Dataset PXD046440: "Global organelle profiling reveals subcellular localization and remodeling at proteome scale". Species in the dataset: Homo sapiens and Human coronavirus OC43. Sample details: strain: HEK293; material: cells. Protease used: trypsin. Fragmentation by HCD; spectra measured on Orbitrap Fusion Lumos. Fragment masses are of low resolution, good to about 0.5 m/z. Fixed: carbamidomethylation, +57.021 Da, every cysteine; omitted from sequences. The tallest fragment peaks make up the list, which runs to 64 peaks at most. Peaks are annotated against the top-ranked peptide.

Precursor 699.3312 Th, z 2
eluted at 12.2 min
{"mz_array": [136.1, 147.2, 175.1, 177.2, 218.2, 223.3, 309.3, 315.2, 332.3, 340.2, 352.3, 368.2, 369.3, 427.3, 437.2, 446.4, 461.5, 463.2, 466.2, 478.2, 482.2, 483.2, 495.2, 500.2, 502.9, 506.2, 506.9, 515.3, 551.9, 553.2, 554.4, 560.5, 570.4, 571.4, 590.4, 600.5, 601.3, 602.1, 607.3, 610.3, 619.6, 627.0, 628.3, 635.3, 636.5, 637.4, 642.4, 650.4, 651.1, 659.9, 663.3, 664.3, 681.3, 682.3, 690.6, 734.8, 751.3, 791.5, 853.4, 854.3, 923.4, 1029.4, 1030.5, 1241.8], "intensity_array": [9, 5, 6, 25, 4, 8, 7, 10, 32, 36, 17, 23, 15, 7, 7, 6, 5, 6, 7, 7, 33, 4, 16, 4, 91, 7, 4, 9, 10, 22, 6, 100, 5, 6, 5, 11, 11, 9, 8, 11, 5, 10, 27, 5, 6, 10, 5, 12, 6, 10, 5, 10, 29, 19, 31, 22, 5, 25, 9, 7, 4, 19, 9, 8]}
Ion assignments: 175.1 (y(1) +R), 369.3 (y(3) +PP), 637.4 (y(6) +PGN), 791.5 (y(8) +GP), 502.9 (y(10)^2 +GR), 560.5 (y(11)^2 +D), 607.3 (b(5)), 664.3 (b(6) +G), 1029.4 (b(10)), 515.3 (b(10)^2), 352.3 (y(3)-17), 466.2 (y(4)-17), 690.6 (precursor-18^2), 1030.5 (b(10) M+1)
Possible peptides: {"YDDGRGPPGNPPR": "99%"}
Molecular formula: C59H88N20O20
Calculated monoisotopic mass: 1396.6484 Da
Error: -0.4 ppm
Explained intensity: 39%
Bonds covered: 7 of 12
Protein match: Selenoprotein K (SELENOK, Q9Y6D0)
Location: 60-72
Neutral mass: 1396.648 Da